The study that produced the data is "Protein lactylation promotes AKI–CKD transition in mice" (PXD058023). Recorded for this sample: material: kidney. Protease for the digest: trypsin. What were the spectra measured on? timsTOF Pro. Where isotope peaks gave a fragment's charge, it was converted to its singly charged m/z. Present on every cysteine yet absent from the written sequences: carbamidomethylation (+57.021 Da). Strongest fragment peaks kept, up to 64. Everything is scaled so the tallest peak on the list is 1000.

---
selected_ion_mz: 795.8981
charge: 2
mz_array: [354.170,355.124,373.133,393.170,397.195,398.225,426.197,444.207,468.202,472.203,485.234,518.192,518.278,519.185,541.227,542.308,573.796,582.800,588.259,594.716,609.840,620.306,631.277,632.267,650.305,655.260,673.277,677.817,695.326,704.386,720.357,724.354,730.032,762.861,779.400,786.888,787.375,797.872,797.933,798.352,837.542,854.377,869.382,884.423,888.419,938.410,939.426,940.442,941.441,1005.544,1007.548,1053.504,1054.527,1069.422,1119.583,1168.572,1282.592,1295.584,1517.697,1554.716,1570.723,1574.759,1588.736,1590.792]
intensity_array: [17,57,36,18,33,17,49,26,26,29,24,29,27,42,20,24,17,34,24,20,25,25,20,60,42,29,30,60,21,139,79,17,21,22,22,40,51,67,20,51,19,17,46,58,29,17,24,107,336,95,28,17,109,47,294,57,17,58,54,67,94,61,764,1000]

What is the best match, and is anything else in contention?
EENVNSK[+86.0368]SVEEIK
P(correct): 90%

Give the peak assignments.
518.278 y4+, 704.386 y6+, 1005.544 y8+, 1119.583 y9+, 609.840 y10++, 373.133 b3+, 472.203 b4+, 673.277 b6+, 444.207 b7++, 355.124 b3-H2O+, 655.260 b6-H2O+, 786.888 p-H2O++, 787.375 p-NH3++, 1590.792 p+

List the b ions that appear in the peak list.
b3, b4, b6 and b7.

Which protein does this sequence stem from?
Large ribosomal subunit protein mL43 (Mrpl43, Q99N89), residues 86 to 98.

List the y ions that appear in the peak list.
y4, y6, y8, y9 and y10.